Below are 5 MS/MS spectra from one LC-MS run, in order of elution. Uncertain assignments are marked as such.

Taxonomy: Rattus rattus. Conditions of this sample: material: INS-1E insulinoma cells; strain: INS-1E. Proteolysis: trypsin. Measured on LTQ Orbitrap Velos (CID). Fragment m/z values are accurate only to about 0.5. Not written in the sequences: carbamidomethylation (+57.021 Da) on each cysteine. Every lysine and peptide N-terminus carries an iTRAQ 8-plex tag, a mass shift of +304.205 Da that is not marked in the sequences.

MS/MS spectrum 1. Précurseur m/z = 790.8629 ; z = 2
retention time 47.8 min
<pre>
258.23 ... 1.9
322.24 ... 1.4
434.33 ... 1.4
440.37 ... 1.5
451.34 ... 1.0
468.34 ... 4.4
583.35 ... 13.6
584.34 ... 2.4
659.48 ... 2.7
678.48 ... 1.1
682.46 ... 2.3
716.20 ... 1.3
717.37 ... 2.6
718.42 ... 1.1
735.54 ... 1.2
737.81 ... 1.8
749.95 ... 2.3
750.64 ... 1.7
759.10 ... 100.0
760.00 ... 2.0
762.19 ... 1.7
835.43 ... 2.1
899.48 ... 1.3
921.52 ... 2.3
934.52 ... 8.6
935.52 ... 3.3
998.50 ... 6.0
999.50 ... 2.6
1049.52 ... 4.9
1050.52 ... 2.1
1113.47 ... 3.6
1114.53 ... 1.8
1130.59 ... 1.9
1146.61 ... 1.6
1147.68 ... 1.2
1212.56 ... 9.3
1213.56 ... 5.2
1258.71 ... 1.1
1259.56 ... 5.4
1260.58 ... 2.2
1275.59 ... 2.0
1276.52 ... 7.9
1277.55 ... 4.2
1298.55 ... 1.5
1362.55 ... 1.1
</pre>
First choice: YDVTW[Dioxidation]EEM[Oxidation]R (40%)
Marked peaks: 322.24 -> y2 +M[Oxidation]R; 998.50 -> y7; 1113.47 -> y8 +D; 468.34 -> b1 +Y; 583.35 -> b2 +D; 682.46 -> b3 +V; 1130.59 -> b6 +TW[Dioxidation]E; 1259.56 -> b7 +E; 440.37 -> a1; 584.34 -> b2 13C; 999.50 -> y7 13C; 1114.53 -> y8 13C; 1260.58 -> b7 13C

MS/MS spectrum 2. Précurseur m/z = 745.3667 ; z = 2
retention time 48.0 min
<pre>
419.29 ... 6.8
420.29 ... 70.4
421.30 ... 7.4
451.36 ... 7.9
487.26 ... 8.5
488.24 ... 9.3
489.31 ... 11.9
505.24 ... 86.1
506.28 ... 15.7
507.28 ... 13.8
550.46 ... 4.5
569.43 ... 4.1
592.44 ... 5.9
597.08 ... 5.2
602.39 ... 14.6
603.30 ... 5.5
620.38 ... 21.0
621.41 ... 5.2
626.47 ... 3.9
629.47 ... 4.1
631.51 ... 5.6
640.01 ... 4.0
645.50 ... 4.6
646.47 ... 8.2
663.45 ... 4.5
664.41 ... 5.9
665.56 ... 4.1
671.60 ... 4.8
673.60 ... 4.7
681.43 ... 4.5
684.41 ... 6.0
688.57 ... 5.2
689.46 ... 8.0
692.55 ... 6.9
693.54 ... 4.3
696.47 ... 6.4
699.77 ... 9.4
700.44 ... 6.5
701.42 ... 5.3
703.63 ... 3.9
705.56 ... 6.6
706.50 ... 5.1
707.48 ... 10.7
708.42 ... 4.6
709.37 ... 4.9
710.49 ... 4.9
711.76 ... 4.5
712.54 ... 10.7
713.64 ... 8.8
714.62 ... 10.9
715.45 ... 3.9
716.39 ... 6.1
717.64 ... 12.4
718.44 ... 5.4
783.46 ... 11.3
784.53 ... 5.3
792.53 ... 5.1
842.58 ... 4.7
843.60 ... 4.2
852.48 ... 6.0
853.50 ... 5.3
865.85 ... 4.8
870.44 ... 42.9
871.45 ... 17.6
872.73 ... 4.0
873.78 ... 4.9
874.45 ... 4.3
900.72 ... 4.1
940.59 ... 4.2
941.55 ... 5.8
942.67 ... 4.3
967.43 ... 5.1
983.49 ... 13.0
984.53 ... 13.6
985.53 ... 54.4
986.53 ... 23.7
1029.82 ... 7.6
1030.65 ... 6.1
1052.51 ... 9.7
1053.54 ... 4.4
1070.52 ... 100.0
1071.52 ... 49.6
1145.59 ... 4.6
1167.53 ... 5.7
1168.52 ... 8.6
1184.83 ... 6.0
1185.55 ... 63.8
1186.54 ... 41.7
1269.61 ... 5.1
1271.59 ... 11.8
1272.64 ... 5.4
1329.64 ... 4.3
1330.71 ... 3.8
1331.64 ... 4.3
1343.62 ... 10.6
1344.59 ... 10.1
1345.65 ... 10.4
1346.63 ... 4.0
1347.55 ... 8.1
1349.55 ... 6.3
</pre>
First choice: N[Deamidated]SLSYDCIGR (95%)
Marked peaks: 505.24 -> y4; 783.46 -> y6 +YD; 870.44 -> y7 +S; 983.49 -> y8 +L; 1070.52 -> y9 +S; 420.29 -> b1 +N[Deamidated]; 507.28 -> b2 +S; 707.48 -> b4 +LS; 985.53 -> b6 +YD; 1145.59 -> b7 +C; 487.26 -> y4-H2O; 488.24 -> y4-NH3; 1052.51 -> y9-H2O; 489.31 -> b2-H2O; 602.39 -> b3-H2O; 689.46 -> b4-H2O; 967.43 -> b6-H2O; 592.44 -> a3; 620.38 -> b3 or y5; 421.30 -> b1 13C; 506.28 -> y4 13C; 708.42 -> b4 13C; 784.53 -> y6 13C; 871.45 -> y7 13C; 986.53 -> b6 13C; 1071.52 -> y9 13C

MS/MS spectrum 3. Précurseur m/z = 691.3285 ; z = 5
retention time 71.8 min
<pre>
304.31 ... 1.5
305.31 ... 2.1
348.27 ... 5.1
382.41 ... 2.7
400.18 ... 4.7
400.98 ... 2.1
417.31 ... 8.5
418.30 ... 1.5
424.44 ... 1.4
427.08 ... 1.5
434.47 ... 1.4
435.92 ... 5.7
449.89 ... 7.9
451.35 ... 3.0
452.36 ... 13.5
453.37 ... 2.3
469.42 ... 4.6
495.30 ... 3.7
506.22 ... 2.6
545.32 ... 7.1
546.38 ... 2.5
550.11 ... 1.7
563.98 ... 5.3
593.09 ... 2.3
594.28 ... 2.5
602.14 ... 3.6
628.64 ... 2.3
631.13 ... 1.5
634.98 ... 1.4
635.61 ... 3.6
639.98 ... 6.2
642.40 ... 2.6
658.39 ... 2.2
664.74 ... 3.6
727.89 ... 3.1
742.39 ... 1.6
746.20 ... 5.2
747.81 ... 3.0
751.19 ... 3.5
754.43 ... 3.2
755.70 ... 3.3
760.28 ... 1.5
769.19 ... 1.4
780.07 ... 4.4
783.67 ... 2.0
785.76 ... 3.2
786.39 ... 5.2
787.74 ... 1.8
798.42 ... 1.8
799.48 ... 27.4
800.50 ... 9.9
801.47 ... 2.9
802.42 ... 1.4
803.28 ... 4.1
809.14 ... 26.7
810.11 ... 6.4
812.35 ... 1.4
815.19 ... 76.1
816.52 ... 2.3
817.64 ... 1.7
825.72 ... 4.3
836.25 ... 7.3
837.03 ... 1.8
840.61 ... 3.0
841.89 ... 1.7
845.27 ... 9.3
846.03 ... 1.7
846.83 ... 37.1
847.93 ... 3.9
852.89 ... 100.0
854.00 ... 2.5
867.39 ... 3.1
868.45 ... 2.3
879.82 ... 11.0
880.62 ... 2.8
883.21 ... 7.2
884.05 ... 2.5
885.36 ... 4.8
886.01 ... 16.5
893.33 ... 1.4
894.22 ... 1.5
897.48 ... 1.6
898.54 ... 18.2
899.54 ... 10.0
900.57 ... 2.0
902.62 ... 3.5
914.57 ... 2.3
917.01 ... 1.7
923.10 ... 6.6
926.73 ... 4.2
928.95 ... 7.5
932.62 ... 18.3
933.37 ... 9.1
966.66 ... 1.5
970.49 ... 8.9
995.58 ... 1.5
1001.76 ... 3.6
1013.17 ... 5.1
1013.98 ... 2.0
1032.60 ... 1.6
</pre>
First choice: FW[Dioxidation]EVISDEHGIDPTGTYHGDSDLQLER (85%)
Marked peaks: 417.31 -> y3 +LER; 545.32 -> y4 +Q; 658.39 -> y5 +L; 845.27 -> y15^2+; 902.62 -> y16^2+ +D; 815.19 -> y22^3+; 852.89 -> y23^3+ +I; 452.36 -> b1 +F; 799.48 -> b3 +W[Dioxidation]E; 898.54 -> b4 +V; 932.62 -> b22^3+; 970.49 -> b23^3+ +L; 642.40 -> a2; 846.83 -> y23-H2O^3+ or y23-NH3^3+; 879.82 -> y24-H2O^3+ or y24-NH3^3+; 418.30 -> y3 13C; 453.37 -> b1 13C; 546.38 -> y4 13C; 800.50 -> b3 13C; 899.54 -> b4 13C

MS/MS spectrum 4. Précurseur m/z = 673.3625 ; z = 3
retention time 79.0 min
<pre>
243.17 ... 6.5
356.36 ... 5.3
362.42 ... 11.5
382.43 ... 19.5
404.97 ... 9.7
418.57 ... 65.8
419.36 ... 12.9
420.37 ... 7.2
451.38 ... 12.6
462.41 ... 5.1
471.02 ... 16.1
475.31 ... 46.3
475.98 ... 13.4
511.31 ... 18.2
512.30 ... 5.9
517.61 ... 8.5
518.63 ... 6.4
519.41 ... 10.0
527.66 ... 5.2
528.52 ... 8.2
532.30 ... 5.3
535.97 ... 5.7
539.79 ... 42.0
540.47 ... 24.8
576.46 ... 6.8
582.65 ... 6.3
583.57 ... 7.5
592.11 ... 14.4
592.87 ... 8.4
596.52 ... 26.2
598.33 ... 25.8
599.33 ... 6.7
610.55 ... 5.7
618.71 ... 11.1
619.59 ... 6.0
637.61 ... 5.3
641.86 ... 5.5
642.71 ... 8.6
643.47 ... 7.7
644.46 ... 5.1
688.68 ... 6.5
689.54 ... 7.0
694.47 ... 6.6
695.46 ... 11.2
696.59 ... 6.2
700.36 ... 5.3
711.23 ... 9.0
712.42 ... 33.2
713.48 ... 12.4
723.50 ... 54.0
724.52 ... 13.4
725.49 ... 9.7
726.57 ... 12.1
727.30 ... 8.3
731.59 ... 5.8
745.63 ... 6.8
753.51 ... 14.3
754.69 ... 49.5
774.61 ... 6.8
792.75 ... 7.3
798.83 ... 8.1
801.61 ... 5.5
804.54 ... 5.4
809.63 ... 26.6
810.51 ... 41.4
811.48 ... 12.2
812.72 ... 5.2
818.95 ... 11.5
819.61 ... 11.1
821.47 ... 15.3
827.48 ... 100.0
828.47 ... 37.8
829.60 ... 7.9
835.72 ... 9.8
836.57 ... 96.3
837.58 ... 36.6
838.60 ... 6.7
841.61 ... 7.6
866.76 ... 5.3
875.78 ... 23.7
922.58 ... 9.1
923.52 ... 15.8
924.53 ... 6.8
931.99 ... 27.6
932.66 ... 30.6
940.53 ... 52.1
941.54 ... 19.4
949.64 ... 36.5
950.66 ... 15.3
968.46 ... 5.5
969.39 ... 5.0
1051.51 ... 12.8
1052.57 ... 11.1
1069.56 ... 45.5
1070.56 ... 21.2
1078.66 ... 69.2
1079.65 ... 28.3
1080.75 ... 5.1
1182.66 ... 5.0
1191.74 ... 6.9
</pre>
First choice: ITGM[Oxidation]LLEIDNSELLH (99%)
Marked peaks: 382.43 -> y3 +LLH; 511.31 -> y4 +E; 598.33 -> y5 +S; 712.42 -> y6 +N; 827.48 -> y7 +D; 940.53 -> y8 +I; 471.02 -> y8^2+; 1069.56 -> y9 +E; 1182.66 -> y10 +L; 592.11 -> y10^2+; 519.41 -> b2 +IT; 576.46 -> b3 +G; 723.50 -> b4 +M[Oxidation]; 836.57 -> b5 +L; 949.64 -> b6 +L; 1078.66 -> b7 +E; 539.79 -> b7^2+; 1191.74 -> b8 +I; 596.52 -> b8^2+; 711.23 -> b10^2+ +DN; 754.69 -> b11^2+ +S; 818.95 -> b12^2+ +E; 875.78 -> b13^2+ +L; 931.99 -> b14^2+ +L; 694.47 -> y6-H2O; 695.46 -> a4 or y6-NH3; 512.30 -> y4 13C; 599.33 -> y5 13C; 713.48 -> y6 13C; 724.52 -> b4 13C; 828.47 -> y7 13C; 837.58 -> b5 13C; 941.54 -> y8 13C; 950.66 -> b6 13C; 1070.56 -> y9 13C; 1079.65 -> b7 13C

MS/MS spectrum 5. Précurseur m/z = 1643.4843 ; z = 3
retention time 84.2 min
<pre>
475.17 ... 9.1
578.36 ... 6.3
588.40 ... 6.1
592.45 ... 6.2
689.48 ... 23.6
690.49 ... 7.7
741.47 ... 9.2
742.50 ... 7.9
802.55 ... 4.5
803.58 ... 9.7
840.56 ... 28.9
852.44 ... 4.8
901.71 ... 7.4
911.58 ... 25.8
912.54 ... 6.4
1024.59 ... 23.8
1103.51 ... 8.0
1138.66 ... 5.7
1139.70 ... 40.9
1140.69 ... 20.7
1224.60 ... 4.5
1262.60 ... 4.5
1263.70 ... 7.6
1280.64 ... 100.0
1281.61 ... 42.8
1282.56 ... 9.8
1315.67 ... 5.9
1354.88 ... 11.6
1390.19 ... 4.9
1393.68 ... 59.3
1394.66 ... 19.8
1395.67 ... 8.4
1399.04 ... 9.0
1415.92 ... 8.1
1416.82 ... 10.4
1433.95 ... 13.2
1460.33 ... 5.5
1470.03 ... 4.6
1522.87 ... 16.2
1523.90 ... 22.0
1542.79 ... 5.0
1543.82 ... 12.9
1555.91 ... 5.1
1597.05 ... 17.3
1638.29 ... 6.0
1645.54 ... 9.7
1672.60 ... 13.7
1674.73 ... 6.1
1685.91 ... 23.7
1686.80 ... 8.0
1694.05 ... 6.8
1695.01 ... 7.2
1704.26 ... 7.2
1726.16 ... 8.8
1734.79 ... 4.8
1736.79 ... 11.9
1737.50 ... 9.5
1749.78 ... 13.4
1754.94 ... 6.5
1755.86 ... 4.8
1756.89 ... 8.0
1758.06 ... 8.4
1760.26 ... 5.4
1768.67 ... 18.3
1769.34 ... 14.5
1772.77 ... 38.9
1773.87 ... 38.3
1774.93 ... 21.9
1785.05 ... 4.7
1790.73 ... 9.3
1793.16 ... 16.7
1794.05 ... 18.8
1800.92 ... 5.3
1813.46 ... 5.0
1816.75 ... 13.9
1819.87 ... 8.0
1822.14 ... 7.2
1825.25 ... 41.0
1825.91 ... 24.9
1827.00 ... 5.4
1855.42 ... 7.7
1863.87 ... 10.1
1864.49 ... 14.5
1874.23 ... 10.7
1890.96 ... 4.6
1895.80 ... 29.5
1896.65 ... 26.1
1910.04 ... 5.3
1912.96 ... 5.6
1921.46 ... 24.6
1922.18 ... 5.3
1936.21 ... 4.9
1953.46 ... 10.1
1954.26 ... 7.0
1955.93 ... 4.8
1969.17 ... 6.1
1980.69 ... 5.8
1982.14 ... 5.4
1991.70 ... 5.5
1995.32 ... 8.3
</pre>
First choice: LCYVALDFEQEM[Oxidation]ATAASSSSLEKSYELPD[Dehydrated]GQVITIGNER (85%)
Marked peaks: 475.17 -> y4; 588.40 -> y5 +I; 689.48 -> y6 +T; 802.55 -> y7 +I; 901.71 -> y8 +V; 592.45 -> y11^2+ +D[Dehydrated]GQ; 1280.64 -> y12 +P; 1393.68 -> y13 +L; 1522.87 -> y14 +E; 1685.91 -> y15 +Y; 1772.77 -> y16 +S; 1354.88 -> y22^2+; 1433.95 -> y24^2+ +AS; 1822.14 -> y31^2+; 1895.80 -> y32^2+ +F; 578.36 -> b2 +LC; 741.47 -> b3 +Y; 840.56 -> b4 +V; 911.58 -> b5 +A; 1024.59 -> b6 +L; 1139.70 -> b7 +D; 1415.92 -> b9 +FE; 1543.82 -> b10 +Q; 1819.87 -> b12 +EM[Oxidation]; 1890.96 -> b13 +A; 1768.67 -> b26^2+; 1825.25 -> b27^2+ +L; 1922.18 -> b29^2+ +PD[Dehydrated]; 1263.70 -> y12-NH3; 1754.94 -> y16-H2O; 1460.33 -> y25-H2O^2+; 1864.49 -> b28-H2O^2+; 1912.96 -> b29-H2O^2+; 690.49 -> y6 13C; 912.54 -> b5 13C; 1140.69 -> b7 13C; 1281.61 -> y12 13C; 1394.66 -> y13 13C; 1686.80 -> y15 13C; 1755.86 -> y16-H2O 13C; 1773.87 -> y16 13C